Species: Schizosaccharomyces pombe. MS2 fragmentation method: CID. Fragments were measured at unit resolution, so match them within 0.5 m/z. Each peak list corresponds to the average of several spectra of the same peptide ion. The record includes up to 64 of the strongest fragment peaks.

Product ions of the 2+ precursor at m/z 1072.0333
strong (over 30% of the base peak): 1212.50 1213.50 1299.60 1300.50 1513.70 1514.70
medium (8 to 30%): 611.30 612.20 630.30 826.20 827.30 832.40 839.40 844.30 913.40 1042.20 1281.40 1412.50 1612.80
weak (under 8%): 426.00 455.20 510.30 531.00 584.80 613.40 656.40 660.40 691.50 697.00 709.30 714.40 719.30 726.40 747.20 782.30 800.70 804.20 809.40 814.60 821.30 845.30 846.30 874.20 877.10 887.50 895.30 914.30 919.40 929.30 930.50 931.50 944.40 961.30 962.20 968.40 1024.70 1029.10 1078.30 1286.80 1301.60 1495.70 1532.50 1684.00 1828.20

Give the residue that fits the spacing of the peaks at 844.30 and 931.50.
Spacing 87.20 -> serine (S), residue mass 87.03.

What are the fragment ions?
y4	510.30
y5	611.30
b6	630.30
y6-NH3	709.30
y6	726.40
y7-H2O	821.30
y7	839.40
b8	844.30
b8 iso1	845.30
b9-H2O	913.40
b9-H2O iso1	914.30
b9	931.50
y8	968.40
y10	1212.50
y10 iso1	1213.50
y11	1299.60
y11 iso1	1300.50
y12	1412.50
y13-H2O	1495.70
y13	1513.70
y13 iso1	1514.70
y14	1612.80

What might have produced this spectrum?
{"WESGAVTLSFPELDTYLSK": "95%"}

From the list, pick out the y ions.
y4, y5, y6, y7, y8, y10, y11, y12, y13 and y14.

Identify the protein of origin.
Synaptobrevin homolog ykt6 (ykt6, O60073), residues 110 to 128.